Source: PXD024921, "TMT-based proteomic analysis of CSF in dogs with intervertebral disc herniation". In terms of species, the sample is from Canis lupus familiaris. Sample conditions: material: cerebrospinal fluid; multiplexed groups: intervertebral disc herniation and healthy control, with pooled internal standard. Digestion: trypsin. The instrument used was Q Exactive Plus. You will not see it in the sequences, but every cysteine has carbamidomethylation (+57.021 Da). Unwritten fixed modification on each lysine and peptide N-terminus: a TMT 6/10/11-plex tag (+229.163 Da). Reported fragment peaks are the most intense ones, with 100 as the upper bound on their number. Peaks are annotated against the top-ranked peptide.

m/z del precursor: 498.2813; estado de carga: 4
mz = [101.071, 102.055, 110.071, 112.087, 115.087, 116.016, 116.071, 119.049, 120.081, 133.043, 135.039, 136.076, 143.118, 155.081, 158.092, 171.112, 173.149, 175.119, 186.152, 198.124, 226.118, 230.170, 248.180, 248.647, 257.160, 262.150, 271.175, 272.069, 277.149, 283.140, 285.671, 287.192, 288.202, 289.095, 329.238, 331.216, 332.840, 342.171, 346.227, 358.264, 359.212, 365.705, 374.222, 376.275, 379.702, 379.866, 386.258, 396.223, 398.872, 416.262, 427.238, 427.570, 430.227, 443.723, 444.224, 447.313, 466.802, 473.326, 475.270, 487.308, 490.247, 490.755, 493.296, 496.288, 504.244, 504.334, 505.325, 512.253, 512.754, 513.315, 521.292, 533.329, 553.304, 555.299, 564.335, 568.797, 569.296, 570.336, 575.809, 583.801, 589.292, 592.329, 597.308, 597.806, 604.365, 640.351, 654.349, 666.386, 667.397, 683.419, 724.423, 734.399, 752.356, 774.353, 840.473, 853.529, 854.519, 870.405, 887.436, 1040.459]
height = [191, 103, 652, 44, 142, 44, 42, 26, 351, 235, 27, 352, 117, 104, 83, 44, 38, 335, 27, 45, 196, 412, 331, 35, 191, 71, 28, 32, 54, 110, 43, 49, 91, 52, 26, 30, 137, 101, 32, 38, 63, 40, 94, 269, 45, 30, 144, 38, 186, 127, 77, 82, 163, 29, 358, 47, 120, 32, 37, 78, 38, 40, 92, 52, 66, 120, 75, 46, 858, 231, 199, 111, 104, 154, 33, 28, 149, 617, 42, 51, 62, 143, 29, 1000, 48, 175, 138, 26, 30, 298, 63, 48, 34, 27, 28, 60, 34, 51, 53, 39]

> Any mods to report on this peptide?
None to report.

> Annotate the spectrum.
597.81	b8^2
512.75	b6^2
110.07	immonium H
570.34	y5
230.17	cleaved tag
444.22	b5^2
175.12	y1
683.42	y6
513.32	y4
226.12	int. PQ
257.16	y4^2
101.07	immonium Q
398.87	b8^3
569.30	b7^2
654.35	b9^2
416.26	y3
143.12	int. LG-CO
283.14	int. GPQ
553.30	y5-NH3
155.08	int. GP
102.06	immonium E
342.17	b6^3
288.20	y2
158.09	y1-NH3
504.24	b6-NH3^2
359.21	b1
589.29	b8-NH3^2
853.53	y8
887.44	b5
496.29	y4-NH3
379.70	b4^2
198.12	int. PQ-CO
112.09	immonium R-NH3
171.11	int. LG
285.67	y5^2
396.22	int. LGPQ
248.65	y4-NH3^2
379.87	b7^3
331.22	a1
271.18	y2-NH3
666.39	y6-NH3

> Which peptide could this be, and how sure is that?
* ENREEHLGILGPQLR - 99%